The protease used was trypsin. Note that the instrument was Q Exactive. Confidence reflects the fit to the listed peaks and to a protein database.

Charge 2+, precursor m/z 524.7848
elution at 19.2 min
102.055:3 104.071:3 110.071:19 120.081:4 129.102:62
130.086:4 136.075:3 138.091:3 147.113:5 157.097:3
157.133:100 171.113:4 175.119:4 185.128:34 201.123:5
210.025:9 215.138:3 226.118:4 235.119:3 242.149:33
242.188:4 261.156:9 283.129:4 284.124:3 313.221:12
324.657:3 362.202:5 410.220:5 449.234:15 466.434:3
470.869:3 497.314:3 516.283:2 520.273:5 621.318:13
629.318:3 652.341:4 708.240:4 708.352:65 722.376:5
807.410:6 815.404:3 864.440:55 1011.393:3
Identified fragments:
147.113	y1
261.156	y2
362.202	y3
449.234	y4
520.273	y5
621.318	y6
708.352	y7
807.410	y8
864.440	y9
185.128	b2
242.149	b3
129.102	y1-H2O
130.086	y1-NH3
157.133	a2
157.097	GV internal
171.113	LG internal
ID: ALGVSTASTNK, 99%
Modified residues: none | Chemical formula: C43H77N13O17 | Monoisotopic mass: 1047.5560 Da | Cleavages seen: 9 of 10 | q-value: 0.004 | Specificity: one end was not made by the enzyme